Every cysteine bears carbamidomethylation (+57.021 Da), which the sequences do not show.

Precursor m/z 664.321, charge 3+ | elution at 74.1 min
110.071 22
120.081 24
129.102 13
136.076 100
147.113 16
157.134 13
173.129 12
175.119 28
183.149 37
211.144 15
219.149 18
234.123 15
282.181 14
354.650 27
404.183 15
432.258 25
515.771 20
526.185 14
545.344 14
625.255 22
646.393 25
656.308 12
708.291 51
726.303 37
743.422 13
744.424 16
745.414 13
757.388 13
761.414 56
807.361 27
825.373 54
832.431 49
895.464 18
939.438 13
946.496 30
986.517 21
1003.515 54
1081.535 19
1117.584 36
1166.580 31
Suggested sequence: HDDGTVTVYGNADTLSVAR (high)
PTMs: none
Monoisotopic mass: 1989.9392 Da
Explained intensity: 60%
Cleavages seen: 11 of 18
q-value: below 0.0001
Order not fixed by the main ion series: H1-T5, N11-A12, S16-A18
Fragment matches: 175.119 y1 +R, 432.258 y4 +SVA, 545.344 y5 +L, 646.393 y6 +T, 761.414 y7 +D, 946.496 y9 +NA, 1003.515 y10 +G, 1166.580 y11 +Y, 526.185 b5, 625.255 b6 +V, 726.303 b7 +T, 825.373 b8 +V, 708.291 b7-18, 354.650 b7-18^2, 807.361 b8-18, 404.183 b8-18^2, 110.071 immonium H, 136.076 immonium Y

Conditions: Digestion enzyme: trypsin. The instrument in this experiment was Orbitrap Exploris 480; ions were fragmented by HCD.